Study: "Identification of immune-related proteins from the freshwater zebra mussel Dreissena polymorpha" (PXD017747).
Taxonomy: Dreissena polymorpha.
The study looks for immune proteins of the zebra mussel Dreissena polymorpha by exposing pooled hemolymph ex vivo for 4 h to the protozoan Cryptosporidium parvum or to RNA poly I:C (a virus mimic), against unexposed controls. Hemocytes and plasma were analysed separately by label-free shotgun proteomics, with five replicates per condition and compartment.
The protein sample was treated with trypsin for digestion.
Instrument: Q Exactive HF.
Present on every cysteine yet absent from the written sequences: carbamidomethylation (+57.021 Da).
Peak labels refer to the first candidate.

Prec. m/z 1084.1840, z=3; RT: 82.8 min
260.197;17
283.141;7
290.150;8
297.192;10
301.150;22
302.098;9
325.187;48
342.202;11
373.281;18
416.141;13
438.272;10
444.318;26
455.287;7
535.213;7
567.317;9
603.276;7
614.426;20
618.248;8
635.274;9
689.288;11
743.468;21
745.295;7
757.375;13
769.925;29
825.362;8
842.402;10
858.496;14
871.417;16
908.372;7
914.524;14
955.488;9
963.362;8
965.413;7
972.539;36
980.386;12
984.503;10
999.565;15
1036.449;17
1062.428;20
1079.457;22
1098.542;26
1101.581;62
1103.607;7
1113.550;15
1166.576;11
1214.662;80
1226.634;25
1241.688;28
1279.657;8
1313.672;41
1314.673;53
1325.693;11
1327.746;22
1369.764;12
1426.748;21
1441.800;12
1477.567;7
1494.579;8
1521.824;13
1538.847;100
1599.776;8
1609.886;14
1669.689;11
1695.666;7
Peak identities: 260.197 y2; 373.281 y3; 444.318 y4; 614.426 y6; 743.468 y7; 858.496 y8; 972.539 y9; 1101.581 y10; 1214.662 y11; 1327.746 y12; 1441.800 y13; 1538.847 y14; 769.925 y14++; 1609.886 y15; 635.274 b5; 980.386 b8; 1079.457 b9; 1494.579 b14; 1521.824 y14-NH3; 618.248 b5-NH3; 689.288 b6-NH3; 963.362 b8-NH3; 1062.428 b9-NH3; 1477.567 b14-NH3; 1695.666 b16-NH3; 283.141 int(APN); 302.098 int(GDE); 325.187 int(PNI); 416.141 int(NDEG); 438.272 int(PNIL); 567.317 int(PNILE)
Interpretation: K[Carbamyl]YGQDACNVGDEGGFAPNILENDEGLALLK [65%]; or [Carbamyl]-KYGQDACNVGDEGGFAPNILENDEGLALLK [20%]
Positional isomers that this scan does not fully resolve.
Source protein: Enolase (DPMN_159151, A0A9D4IQG2)
Residues: 199-228
Taxon: Dreissena polymorpha
Observed mass: 3249.530 Da